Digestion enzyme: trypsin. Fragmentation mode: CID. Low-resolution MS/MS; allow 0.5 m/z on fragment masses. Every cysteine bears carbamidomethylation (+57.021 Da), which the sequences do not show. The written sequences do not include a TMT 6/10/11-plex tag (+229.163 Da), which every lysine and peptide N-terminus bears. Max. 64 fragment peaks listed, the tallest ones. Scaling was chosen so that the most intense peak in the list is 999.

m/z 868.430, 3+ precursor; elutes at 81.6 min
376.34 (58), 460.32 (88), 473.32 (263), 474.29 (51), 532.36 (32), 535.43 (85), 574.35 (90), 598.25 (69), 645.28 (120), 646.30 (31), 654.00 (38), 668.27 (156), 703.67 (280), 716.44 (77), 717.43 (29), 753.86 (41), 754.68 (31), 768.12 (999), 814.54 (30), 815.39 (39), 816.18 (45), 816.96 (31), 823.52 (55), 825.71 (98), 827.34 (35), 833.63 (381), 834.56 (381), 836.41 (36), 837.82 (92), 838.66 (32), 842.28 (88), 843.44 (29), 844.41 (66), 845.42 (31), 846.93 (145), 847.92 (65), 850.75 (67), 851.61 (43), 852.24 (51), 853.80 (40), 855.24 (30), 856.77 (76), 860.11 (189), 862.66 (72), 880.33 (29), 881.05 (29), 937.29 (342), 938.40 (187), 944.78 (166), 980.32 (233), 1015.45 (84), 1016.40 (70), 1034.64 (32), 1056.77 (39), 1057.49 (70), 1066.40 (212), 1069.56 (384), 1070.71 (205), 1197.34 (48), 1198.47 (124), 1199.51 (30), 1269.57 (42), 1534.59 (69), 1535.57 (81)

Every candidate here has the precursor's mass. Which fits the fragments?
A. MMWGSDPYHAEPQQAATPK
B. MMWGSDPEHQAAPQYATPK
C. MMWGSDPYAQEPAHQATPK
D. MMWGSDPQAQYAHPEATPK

A; MMWGSDPYHAEPQQAATPK.

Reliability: confident
Annotation: 768.12: b_11(2+), 1069.56: y_8, 833.63: y_13(2+), 937.29: b_6, 703.67: y_11(2+) or b_10(2+), 473.32: y_2, 980.32: b_15(2+), 1066.40: b_17(2+), 1070.71: y_8 iso1, 938.40: b_6 iso1, 944.78: b_14(2+), 668.27: b_9(2+), 1198.47: y_9, 645.28: y_4, 574.35: y_3, 535.43: y_8(2+), 1015.45: b_16(2+), 1535.57: b_11 iso1, 716.44: y_5, 1534.59: b_11, 844.41: y_6, 376.34: y_1, 474.29: y_2 iso1, 1197.34: b_8, 1269.57: y_10, 827.34: y_6-17, 845.42: y_6 iso1, 646.30: y_4 iso1, 1199.51: y_9 iso1, 717.43: y_5 iso1, 880.33: b_13(2+)